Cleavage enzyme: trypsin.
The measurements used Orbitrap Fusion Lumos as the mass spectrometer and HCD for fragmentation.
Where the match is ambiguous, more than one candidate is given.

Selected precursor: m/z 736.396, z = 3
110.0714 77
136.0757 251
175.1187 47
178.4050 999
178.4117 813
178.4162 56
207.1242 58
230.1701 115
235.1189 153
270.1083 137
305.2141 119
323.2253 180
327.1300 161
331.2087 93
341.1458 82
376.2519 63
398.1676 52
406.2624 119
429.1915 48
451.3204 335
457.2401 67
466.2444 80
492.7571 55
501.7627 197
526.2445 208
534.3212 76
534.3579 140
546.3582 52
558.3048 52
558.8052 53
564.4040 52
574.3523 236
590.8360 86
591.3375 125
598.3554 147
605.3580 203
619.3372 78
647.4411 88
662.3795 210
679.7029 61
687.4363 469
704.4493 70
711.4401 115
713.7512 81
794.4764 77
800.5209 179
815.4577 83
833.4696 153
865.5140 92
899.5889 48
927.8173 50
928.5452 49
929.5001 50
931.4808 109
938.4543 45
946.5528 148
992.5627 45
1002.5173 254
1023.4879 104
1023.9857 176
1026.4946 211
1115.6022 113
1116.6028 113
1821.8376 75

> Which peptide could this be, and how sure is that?
[TMTpro]-AGTAGPGDALYAM[Oxidation]LM[Oxidation]K[TMTpro] 99%

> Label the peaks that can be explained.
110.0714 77 ?
136.0757 251 Imm-Y
175.1187 47 ?
178.4050 999 ?
178.4117 813 ?
178.4162 56 ?
207.1242 58 ?
230.1701 115 ?
235.1189 153 ?
270.1083 137 int. PGD
305.2141 119 intact tag
323.2253 180 ?
327.1300 161 int. GPGD
331.2087 93 ?
341.1458 82 int. PGDA
376.2519 63 b1
398.1676 52 ?
406.2624 119 ?
429.1915 48 ?
451.3204 335 y1
457.2401 67 ?
466.2444 80 ?
492.7571 55 ?
501.7627 197 ?
526.2445 208 ?
534.3212 76 b3
534.3579 140 y2-CH4SO
546.3582 52 ?
558.3048 52 ?
558.8052 53 ?
564.4040 52 ?
574.3523 236 ?
590.8360 86 ?
591.3375 125 ?
598.3554 147 y2
605.3580 203 b4
619.3372 78 ?
647.4411 88 y3-CH4SO
662.3795 210 b5
679.7029 61 ?
687.4363 469 ?
704.4493 70 ?
711.4401 115 y3
713.7512 81 ?
794.4764 77 y4-CH4SO
800.5209 179 ?
815.4577 83 ?
833.4696 153 ?
865.5140 92 y5-CH4SO
899.5889 48 ?
927.8173 50 ?
928.5452 49 ?
929.5001 50 ?
931.4808 109 b8
938.4543 45 ?
946.5528 148 ?
992.5627 45 ?
1002.5173 254 b9
1023.4879 104 ?
1023.9857 176 ?
1026.4946 211 ?
1115.6022 113 b10
1116.6028 113 b10 iso1
1821.8376 75 ?

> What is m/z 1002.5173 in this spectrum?
You are looking at b9 at m/z 1002.5173, which corresponds to the first 9 residues (AGTAGPGDA), charge 1+.

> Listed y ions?
y1, y2 and y3.

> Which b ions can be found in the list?
b1, b3, b4, b5, b8, b9 and b10.